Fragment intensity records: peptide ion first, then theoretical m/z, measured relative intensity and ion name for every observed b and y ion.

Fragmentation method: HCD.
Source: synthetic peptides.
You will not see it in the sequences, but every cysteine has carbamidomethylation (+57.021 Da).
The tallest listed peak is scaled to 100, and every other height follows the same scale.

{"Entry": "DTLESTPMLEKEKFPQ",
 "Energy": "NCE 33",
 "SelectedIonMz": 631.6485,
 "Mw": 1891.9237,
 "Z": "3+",
 "peaks": [[147.076, 38.99, "y1"], [217.082, 31.01, "b2"], [244.129, 100.00, "y2"], [330.166, 5.00, "b3"], [391.198, 11.00, "y3"], [459.209, 3.00, "b4"], [509.782, 3.00, "y8 2+"], [519.293, 4.00, "y4"], [575.302, 3.00, "y9 2+"], [623.829, 56.01, "y10 2+"], [648.335, 6.00, "y5"], [674.352, 9.00, "y11 2+"], [717.869, 20.00, "y12 2+"], [776.430, 10.00, "y6"], [782.390, 15.00, "y13 2+"], [838.932, 7.00, "y14 2+"], [905.473, 9.00, "y7"], [1018.557, 6.00, "y8"], [1149.597, 2.00, "y9"], [1246.650, 8.00, "y10"]]}

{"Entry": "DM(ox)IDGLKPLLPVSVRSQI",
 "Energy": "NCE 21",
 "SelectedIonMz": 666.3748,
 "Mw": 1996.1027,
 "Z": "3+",
 "peaks": [[132.102, 1.00, "y1"], [263.070, 11.00, "b2"], [376.154, 4.00, "b3"], [443.261, 100.00, "y8 2+"], [491.181, 2.00, "b4"], [499.803, 4.00, "y9 2+"], [500.263, 2.00, "b9 2+"], [503.294, 2.00, "y4"], [556.805, 12.00, "b10 2+"], [602.362, 3.00, "y5"], [604.872, 2.00, "y11 2+"], [605.331, 7.00, "b11 2+"], [654.865, 4.00, "b12 2+"], [661.286, 10.00, "b6"], [668.919, 2.00, "y12 2+"], [689.394, 14.00, "y6"], [698.381, 1.00, "b13 2+"], [753.972, 3.00, "y14 2+"], [788.462, 5.00, "y7"], [811.485, 8.00, "y15 2+"], [868.027, 8.00, "y16 2+"], [885.515, 24.00, "y8"], [933.511, 2.00, "b17 2+"], [999.518, 3.00, "b9"], [1112.602, 17.00, "b10"]]}

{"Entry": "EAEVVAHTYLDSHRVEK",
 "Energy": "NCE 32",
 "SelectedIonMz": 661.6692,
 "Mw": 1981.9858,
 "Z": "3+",
 "peaks": [[147.113, 10.00, "y1"], [201.087, 28.00, "b2"], [276.155, 4.00, "y2"], [330.130, 31.01, "b3"], [334.696, 2.00, "y5 2+"], [375.224, 2.00, "y3"], [378.212, 30.00, "y6 2+"], [429.198, 11.00, "b4"], [435.725, 4.00, "y7 2+"], [492.267, 5.00, "y8 2+"], [531.325, 8.00, "y4"], [573.799, 4.00, "y9 2+"], [599.304, 1.00, "b6"], [624.323, 14.00, "y10 2+"], [668.384, 6.00, "y5"], [692.852, 46.00, "y11 2+"], [728.371, 83.98, "y12 2+"], [755.416, 22.00, "y6"], [777.905, 100.00, "y13 2+"], [827.439, 42.99, "y14 2+"], [837.410, 1.00, "b8"], [870.443, 22.00, "y7"], [891.960, 43.99, "y15 2+"], [918.947, 11.00, "b16 2+"], [927.479, 13.00, "y16 2+"], [983.527, 14.00, "y8"], [1000.473, 2.00, "b9"], [1146.590, 14.00, "y9"], [1247.638, 13.00, "y10"], [1384.697, 2.00, "y11"]]}

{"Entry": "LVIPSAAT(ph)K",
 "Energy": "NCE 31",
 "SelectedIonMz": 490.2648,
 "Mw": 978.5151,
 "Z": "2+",
 "peaks": [[147.113, 4.00, "y1"], [213.160, 100.00, "b2"], [326.244, 4.00, "b3"], [327.647, 8.00, "y6 2+"], [328.127, 1.00, "y2"], [384.189, 3.00, "y7 2+"], [399.164, 1.00, "y3"], [470.201, 2.00, "y4"], [557.233, 8.00, "y5"], [652.403, 1.00, "b7"], [654.286, 72.02, "y6"], [767.370, 24.00, "y7"], [866.438, 4.00, "y8"]]}